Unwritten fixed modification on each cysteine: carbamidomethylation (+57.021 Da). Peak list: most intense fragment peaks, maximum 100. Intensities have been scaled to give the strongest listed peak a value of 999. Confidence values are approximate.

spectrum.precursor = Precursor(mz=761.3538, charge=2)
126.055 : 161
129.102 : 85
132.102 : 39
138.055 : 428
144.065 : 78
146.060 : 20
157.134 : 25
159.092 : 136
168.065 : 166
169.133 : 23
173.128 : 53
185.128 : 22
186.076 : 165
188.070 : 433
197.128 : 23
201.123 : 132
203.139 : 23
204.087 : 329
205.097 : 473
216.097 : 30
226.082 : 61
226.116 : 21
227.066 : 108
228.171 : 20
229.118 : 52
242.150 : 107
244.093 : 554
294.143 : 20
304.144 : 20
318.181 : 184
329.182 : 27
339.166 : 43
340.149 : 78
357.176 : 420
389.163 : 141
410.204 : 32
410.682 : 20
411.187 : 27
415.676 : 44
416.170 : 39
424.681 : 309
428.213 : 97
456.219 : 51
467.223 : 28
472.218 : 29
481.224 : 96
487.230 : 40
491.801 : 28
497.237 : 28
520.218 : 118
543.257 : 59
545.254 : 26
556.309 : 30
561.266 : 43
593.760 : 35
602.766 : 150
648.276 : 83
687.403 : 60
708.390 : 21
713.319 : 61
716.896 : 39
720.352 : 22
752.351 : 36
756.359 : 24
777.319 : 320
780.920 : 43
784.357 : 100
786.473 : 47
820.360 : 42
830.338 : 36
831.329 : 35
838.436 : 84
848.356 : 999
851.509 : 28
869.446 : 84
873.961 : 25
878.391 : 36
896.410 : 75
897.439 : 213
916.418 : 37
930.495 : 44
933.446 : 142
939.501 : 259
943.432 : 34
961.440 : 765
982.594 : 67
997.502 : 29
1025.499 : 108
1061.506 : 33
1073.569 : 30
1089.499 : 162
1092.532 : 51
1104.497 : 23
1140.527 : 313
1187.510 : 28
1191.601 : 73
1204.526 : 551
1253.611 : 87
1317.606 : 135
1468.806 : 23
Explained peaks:
205.097	y1
318.181	y2
561.266	y4
304.144	b2
520.218	b4
648.276	b5
777.319	b6
389.163	b6++
848.356	b7
424.681	b7++
961.440	b8
481.224	b8++
1089.499	b9
545.254	b9++
1204.526	b10
602.766	b10++
1317.606	b11
543.257	y4-H2O
456.219	b4-CH4SO
713.319	b6-CH4SO
784.357	b7-CH4SO
830.338	b7-H2O
831.329	b7-NH3
415.676	b7-H2O++
416.170	b7-NH3++
897.439	b8-CH4SO
943.432	b8-H2O
472.218	b8-H2O++
1025.499	b9-CH4SO
1140.527	b10-CH4SO
1187.510	b10-NH3
593.760	b10-H2O++
1253.611	b11-CH4SO
820.360	a7
933.446	a8
1061.506	a9
752.351	precursor-H2O++
157.134	internal-AI-CO
185.128	internal-AI
201.123	internal-DL-CO
216.097	internal-DQ-CO
229.118	internal-DL
242.150	internal-IQ
244.093	internal-DQ
357.176	internal-IQD
428.213	internal-AIQD
159.092	immonium W
Rank 1: RM[Oxidation]TDQEAIQDLW
Confidence: 99%
Molecular formula: C64H100N18O23S; Cleavages seen: 9 of 11; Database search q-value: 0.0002; From protein: Nucleophosmin (NPM1, P06748); Precursor neutral mass: 1520.693 Da; Order taken from the database: R1-M2, T3-D4

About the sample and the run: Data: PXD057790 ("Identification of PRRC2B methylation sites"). Species sampled: Homo sapiens. Sample conditions: strain: HEK 293T; extract: chymotrypsin digest. The enzyme used for digestion was chymotrypsin. Instrument = Q Exactive; fragmentation = HCD.